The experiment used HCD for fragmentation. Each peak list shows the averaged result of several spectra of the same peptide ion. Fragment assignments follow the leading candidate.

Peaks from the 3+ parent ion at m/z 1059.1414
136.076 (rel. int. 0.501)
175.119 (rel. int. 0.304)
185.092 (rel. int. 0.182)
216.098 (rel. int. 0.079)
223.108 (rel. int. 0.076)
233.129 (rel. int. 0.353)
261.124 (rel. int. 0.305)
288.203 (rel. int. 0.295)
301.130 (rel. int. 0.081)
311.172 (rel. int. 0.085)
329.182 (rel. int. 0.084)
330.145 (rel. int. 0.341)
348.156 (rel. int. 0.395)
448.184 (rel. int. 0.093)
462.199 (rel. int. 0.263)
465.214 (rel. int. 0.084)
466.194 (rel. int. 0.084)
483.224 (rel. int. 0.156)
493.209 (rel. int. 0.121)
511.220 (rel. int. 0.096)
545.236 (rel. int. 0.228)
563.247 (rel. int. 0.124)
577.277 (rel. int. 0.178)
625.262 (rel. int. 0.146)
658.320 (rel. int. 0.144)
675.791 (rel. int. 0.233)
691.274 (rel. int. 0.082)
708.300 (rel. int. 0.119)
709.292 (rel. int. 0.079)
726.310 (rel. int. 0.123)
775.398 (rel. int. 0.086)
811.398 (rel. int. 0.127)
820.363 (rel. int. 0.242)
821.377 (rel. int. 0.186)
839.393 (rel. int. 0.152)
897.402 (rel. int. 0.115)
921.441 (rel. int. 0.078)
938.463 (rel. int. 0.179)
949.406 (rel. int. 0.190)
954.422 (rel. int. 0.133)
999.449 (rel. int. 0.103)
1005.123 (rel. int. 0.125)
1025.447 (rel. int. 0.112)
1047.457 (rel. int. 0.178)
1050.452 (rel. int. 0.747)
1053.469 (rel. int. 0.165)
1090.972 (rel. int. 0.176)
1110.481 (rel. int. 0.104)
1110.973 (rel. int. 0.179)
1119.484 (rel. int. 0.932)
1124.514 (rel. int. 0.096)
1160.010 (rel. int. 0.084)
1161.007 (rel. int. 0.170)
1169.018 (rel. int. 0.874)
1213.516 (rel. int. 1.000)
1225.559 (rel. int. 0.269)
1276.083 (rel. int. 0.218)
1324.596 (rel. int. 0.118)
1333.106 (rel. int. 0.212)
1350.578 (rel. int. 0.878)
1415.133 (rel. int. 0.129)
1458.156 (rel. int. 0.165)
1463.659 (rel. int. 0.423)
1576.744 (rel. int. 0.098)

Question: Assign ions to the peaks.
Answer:
y9 1213.516
y19²⁺ 1119.484
y10 1350.578
y20²⁺ 1169.018
y8 1050.452
imm. Y 136.076
y11 1463.659
b3 348.156
a2 233.129
b3-H2O 330.145
b2 261.124
y1 175.119
y2 288.203
y21²⁺ 1225.559
int. PSYN 462.199
y6 820.363
y10²⁺ 675.791
y22²⁺ 1276.083
y23²⁺ 1333.106
y7 949.406
b7-H2O 821.377
int. PS 185.092
b8 938.463
y19-NH3²⁺ 1110.973
y4 577.277
y17²⁺ 1047.457
y18²⁺ 1090.972
prec-NH3³⁺ 1053.469
y25²⁺ 1458.156
a4 483.224
b7 839.393
b5 625.262
y15²⁺ 954.422
a7 811.398
int. PSYNT 563.247
b6 726.310
b4-H2O 493.209
b6-H2O 708.300
y23-NH3²⁺ 1324.596
y14²⁺ 897.402
y19-H2O²⁺ 1110.481
y12 1576.744
b4 511.220
int. NTI-H2O 311.172
int. SYNT 466.194
int. NTI 329.182
y20-H2O²⁺ 1160.010
int. HY 301.130
int. NT 216.098
b6-H2O iso1 709.292
b8-NH3 921.441

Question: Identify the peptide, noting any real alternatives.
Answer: YPSYNTIVGSGENGC[Carbamidomethyl]ILHYTENEC[Carbamidomethyl]ELR [very strong]

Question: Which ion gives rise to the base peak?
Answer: At m/z 1213.516 the ion is y9, which denotes the last 9 residues (YTENECELR), charge 1+.

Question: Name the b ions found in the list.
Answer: b2, b3, b4, b5, b6, b7 and b8.